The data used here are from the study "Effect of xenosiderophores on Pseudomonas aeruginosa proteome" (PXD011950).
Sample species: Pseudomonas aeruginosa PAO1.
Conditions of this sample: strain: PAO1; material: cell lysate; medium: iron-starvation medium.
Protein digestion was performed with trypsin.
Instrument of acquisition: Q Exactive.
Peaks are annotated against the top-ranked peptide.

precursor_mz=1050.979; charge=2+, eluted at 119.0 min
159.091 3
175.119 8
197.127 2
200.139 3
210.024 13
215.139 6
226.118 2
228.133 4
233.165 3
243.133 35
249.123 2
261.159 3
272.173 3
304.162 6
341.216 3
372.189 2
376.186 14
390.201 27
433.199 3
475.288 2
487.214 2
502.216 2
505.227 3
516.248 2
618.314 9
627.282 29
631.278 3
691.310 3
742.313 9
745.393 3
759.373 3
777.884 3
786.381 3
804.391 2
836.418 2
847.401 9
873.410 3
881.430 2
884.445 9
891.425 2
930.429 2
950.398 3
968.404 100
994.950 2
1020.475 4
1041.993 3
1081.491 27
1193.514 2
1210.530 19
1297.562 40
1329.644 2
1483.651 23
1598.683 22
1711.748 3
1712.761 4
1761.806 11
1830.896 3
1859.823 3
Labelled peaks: y1 +R (175.119); y2 +E (304.162); y3 +E (433.199); y5 +GH (627.282); y6 +D (742.313); y8 +PE (968.404); y9 +L (1081.491); y10 +E (1210.530); y11 +S (1297.562); y12 +W (1483.651); y13 +D (1598.683); y14 +L (1711.748); b2 +IE (243.133); b3 +F (390.201); b5 +LD (618.314); b6 +W (804.391); b7 +S (891.425); b8 +E (1020.475); y8-H2O (950.398); y10-NH3 (1193.514); b3-H2O (372.189); b6-H2O (786.381); b7-H2O (873.410); a2 (215.139); FL-CO internal (233.165); FL internal (261.159); FLD internal (376.186); EFLD internal (505.227); immonium W (159.091); y14 iso1 (1712.761)
Possible identities:
1. IEFLDWSELPEDGHEER, probability 99%
PTMs: none
Monoisotopic mass: 2099.9436 Da
Bond coverage: 13 of 16
Organism: Pseudomonas aeruginosa
Neutral mass: 2099.943 Da